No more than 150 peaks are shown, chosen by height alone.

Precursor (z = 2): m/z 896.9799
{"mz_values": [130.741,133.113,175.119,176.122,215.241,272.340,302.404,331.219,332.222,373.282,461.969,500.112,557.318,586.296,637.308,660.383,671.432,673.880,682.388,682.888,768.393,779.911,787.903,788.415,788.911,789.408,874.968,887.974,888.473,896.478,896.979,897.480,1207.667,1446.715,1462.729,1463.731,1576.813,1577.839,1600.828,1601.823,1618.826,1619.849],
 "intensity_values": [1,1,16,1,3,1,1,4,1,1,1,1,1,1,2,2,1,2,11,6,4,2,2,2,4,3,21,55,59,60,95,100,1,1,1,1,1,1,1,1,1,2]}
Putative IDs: {"TAAADRTPARPQPERR": 0.90}
Formula: C73H125N29O24
Calculated mass: 1791.9452 Da
Share of listed intensity explained: 76%
Backbone bonds with an ion: 5 of 15
Protein's organism: Mus musculus
Precursor neutral mass: 1791.945 Da
Order taken from the database: T1-D5, T7-Q12, P13-E14
Peak annotations: 897.480 [p++ iso1], 896.979 [p++], 888.473 [p-H2O++ iso1], 887.974 [p-H2O++], 175.119 [y1+], 682.388 [y11++], 682.888 [y11++ iso1], 331.219 [y2+], 673.880 [y11-NH3++], 1601.823 [b15-NH3+], 1618.826 [b15+], 1462.729 [b14+], 1600.828 [b15-H2O+], 1463.731 [b14+ iso1], 586.296 [b6+], 1207.667 [y10+], 332.222 [y2+ iso1], 176.122 [y1+ iso1], 557.318 [y4+]

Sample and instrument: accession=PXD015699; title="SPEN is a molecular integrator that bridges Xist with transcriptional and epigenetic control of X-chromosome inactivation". Sample: Mus musculus. The proteins underwent trypsin digestion. MS/MS on Q Exactive HF-X, fragmentation by HCD.